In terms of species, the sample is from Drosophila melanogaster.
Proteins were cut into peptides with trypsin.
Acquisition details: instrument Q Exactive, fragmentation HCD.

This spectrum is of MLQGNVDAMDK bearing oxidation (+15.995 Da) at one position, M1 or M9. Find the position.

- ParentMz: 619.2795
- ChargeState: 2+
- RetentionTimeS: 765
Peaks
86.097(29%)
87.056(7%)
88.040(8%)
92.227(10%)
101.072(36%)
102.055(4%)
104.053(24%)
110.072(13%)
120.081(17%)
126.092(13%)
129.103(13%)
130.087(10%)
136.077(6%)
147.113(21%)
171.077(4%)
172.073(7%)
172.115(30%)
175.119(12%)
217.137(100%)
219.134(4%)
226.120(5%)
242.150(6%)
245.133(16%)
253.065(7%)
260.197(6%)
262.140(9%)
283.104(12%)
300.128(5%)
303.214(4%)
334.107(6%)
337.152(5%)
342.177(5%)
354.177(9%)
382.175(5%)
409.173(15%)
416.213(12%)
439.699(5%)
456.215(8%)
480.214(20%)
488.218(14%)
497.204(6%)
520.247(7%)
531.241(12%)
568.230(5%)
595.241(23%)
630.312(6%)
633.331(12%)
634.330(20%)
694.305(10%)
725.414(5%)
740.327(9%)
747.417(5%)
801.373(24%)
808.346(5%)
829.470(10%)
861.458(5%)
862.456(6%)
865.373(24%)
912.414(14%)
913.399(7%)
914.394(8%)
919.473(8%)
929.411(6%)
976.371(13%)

The assignment to M9 agrees with b2 at 245.133, y5 at 595.241 and y8 at 865.373, while the assignment to M1 does not. The site is M9: MLQGNVDAM(ox)DK.

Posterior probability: 0.99
Annotated peaks:
m/z 86.097: imm. L/I
m/z 87.056: imm. N
m/z 88.040: imm. D
m/z 101.072: imm. Q
m/z 104.053: imm. M
m/z 129.103: y1-H2O
m/z 130.087: y1-NH3
m/z 147.113: y1
m/z 172.073: int GN
m/z 217.137: a2
m/z 242.150: int LQ
m/z 245.133: b2
m/z 262.140: y2
m/z 334.107: int DAM(ox)
m/z 409.173: y3
m/z 416.213: y4-CH4SO
m/z 480.214: y4
m/z 488.218: y9-H2O++
m/z 531.241: y5-CH4SO
m/z 595.241: y5
m/z 630.312: y6-CH4SO
m/z 694.305: y6
m/z 801.373: y8-CH4SO
m/z 808.346: y7
m/z 865.373: y8